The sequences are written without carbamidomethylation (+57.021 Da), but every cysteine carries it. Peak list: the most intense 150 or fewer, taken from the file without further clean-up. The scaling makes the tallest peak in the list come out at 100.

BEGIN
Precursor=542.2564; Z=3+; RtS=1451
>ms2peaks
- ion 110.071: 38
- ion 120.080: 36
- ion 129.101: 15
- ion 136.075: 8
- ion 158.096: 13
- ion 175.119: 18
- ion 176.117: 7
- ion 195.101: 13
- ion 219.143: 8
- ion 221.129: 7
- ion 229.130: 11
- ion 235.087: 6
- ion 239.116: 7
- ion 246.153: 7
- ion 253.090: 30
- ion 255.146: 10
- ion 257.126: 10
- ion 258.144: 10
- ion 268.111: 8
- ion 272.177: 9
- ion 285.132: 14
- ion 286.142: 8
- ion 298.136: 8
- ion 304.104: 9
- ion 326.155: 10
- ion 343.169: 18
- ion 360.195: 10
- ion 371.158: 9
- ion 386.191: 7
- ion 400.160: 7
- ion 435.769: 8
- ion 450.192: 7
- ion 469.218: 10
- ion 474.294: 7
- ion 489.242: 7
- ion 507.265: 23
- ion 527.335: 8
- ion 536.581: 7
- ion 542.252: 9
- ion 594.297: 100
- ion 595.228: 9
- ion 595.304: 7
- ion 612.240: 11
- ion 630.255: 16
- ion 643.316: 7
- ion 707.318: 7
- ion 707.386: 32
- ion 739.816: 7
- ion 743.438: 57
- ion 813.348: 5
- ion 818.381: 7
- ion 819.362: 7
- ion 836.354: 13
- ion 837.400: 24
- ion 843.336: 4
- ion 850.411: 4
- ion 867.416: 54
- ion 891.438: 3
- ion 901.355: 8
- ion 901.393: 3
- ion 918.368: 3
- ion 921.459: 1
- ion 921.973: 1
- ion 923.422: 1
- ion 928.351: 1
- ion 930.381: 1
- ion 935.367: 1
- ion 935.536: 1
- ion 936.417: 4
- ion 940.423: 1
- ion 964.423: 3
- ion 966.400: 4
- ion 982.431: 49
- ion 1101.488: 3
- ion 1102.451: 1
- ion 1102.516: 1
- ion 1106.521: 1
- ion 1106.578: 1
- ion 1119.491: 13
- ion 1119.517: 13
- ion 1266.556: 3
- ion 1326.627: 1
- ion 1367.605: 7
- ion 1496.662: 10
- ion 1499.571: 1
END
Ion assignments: y1 (175.119), y2 (246.153), y3 (360.195), y4 (507.265), y5 (594.297), y6 (707.386), y7 (867.416), y8 (982.431), y9 (1119.491), y10 (1266.556), y11 (1367.605), y12 (1496.662), b2 (258.144), b5 (643.316), b7 (918.368), y2-NH3 (229.130), y3-NH3 (343.169), y8-H2O (964.423), y9-NH3 (1102.451), y12-H2O++ (739.816), b4-NH3 (489.242), b6-NH3++ (371.158), b7-NH3 (901.355), b9-NH3 (1101.488), prec-NH3+++ (536.581), prec+++ (542.252), int(HD) (253.090), int(FH) (285.132), int(FHD) (400.160), H immonium (110.071), F immonium (120.080), y5 13C (595.304)
Candidate: KETFHDCISFNAR
Reliability: 99%
Modified residues: only the fixed ones
Formula: C70H105N21O22S
Monoisotopic mass: 1623.7464 Da
Intensity explained: 58%
Backbone bonds with an ion: 12 of 12
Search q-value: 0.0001
Source protein: Binder of sperm protein homolog 1 (BSPH1, G1U2S1)
Protein positions: 37-49
Precursor neutral mass: 1623.747 Da

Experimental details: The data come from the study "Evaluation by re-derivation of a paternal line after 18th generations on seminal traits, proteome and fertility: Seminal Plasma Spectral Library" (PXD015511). The sample derives from Oryctolagus cuniculus. Sample details: strain: paternal line R; material: seminal plasma; extract: 1D SDS-PAGE gel slices, in-gel trypsin digest. Proteolysis was carried out with trypsin. The mass spectrometer was TripleTOF 5600.